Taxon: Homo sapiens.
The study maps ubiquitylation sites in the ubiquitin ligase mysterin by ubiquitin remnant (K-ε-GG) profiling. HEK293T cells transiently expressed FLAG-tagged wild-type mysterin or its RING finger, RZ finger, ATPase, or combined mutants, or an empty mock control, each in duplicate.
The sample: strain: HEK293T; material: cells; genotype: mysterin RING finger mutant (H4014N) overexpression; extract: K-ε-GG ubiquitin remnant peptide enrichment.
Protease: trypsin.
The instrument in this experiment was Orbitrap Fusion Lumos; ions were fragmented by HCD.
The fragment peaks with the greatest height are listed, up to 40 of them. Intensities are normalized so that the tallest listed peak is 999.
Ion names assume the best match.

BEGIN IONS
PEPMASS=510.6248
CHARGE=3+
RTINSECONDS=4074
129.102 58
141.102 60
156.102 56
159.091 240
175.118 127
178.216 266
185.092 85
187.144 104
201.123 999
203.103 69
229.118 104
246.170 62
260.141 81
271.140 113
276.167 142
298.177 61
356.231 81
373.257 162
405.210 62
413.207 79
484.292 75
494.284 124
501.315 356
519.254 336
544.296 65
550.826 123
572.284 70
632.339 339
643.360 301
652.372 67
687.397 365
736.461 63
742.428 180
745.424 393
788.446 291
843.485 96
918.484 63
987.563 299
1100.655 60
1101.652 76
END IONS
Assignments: W immonium = 159.091, y1 = 175.118, y3-NH3 = 356.231, y3 = 373.257, y4-NH3 = 484.292, y4 = 501.315, b5 = 643.360, y5 = 687.397, b6 = 742.428, y6 = 788.446
Potential peptides:
* VK[GG]GPFVTWQVVR	almost certain, 99%
PTMs: a diglycine remnant of ubiquitin on K2
Theoretical neutral mass: 1528.8514 Da
Error: +0.7 ppm
Matched intensity: 32%
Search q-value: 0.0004
From protein: General transcription factor 3C polypeptide 1 (GTF3C1, Q12789)
Taxon: Homo sapiens
Precursor neutral mass: 1528.853 Da
Order not fixed by the main ion series: V1-F5